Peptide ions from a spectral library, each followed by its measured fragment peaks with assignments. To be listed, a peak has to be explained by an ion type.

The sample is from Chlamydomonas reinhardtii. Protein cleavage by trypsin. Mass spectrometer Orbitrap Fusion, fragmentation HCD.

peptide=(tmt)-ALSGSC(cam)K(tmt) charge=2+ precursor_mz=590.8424
230.17	100	intact tag
273.21	29	a1
301.21	74	b1
376.28	22	y1
386.30	15	a2
414.29	49	b2
473.33	6	a3
501.33	30	b3
536.31	16	y2
558.35	15	b4
581.84	28	precursor-18^2+
617.38	5	a5
623.34	14	y3
645.38	23	b5
680.36	43	y4
767.39	92	y5
777.42	8	a6
805.41	14	b6
880.48	76	y6
Confidence: firm, 99%

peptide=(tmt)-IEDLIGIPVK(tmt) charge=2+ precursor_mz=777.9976
230.17	22	intact tag
315.26	9	a1
343.25	11	b1
376.28	24	y1
472.30	13	b2
475.35	2	y2
572.40	100	y3
587.32	48	b3
685.48	7	y4
700.41	29	b4
742.51	32	y5
768.99	7	precursor-18^2+
785.50	3	a5
813.49	27	b5
855.59	13	y6
870.51	55	b6
968.67	18	y7
983.60	56	b7
1179.72	6	b9
1212.74	11	y9
Confidence: firm, 99%

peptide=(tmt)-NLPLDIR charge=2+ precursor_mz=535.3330
158.09	2	y1-17
175.12	11	y1
230.17	4	intact tag
271.18	4	y2-17
288.20	100	y2
316.22	1	a1
326.17	2	int PLD
344.21	11	b1
429.30	6	a2
457.30	23	b2
526.82	2	precursor-17^2+
554.35	1	b3
596.34	1	y5-17
613.37	4	y5
639.44	2	a4
667.44	5	b4
726.45	2	y6
765.44	3	b5-17
782.46	88	b5
895.54	2	b6
Confidence: firm, 99%

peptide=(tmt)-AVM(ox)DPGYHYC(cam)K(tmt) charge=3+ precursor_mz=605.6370
110.07	31	immonium H
136.08	24	immonium Y
230.17	33	intact tag
273.13	6	int YH-28
301.13	6	int YH
301.21	9	b1
372.28	14	a2
376.28	25	y1
400.28	8	b2
418.72	28	y4^2+
455.21	9	int PGYH
500.26	7	y5^2+
528.76	9	y6^2+
536.31	47	y2
577.29	100	y7^2+
598.34	91	b4-64
662.34	52	b4
699.37	67	y3
798.41	9	b6-18
816.42	10	b6
836.43	16	y4
979.49	16	b7
Confidence: firm, 99%

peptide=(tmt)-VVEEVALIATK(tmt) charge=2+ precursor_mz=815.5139
230.17	57	intact tag
301.24	32	a1
329.24	69	b1
376.28	41	y1
400.31	6	a2
428.31	38	b2
477.32	50	y2
529.36	6	a3
548.36	82	y3
557.35	38	b3
658.40	8	a4
661.45	53	y4
686.39	88	b4
757.46	14	a5
785.46	64	b5
806.51	34	precursor-18^2+
845.57	77	y6
856.50	100	b6
944.63	42	y7
969.58	93	b7
1073.67	33	y8
1082.67	69	b8
1153.70	31	b9
1202.72	44	y9
1254.75	7	b10
1301.79	67	y10
Confidence: firm, 99%

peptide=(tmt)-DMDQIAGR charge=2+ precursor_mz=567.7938
112.09	5	immonium R-17
158.09	18	y1-17
175.12	32	y1
215.11	17	y2-17
230.17	35	intact tag
232.14	7	y2
286.15	15	y3-17
303.18	9	y3
345.20	27	b1
416.26	5	y4
448.24	4	a2
476.23	9	b2
527.29	11	y5-17
544.32	83	y5
591.27	100	b3
642.32	3	y6-17
659.35	11	y6
691.33	9	a4
719.32	97	b4
790.39	51	y7
804.41	14	a5
832.41	37	b5
903.45	28	b6
960.46	20	b7
Confidence: firm, 99%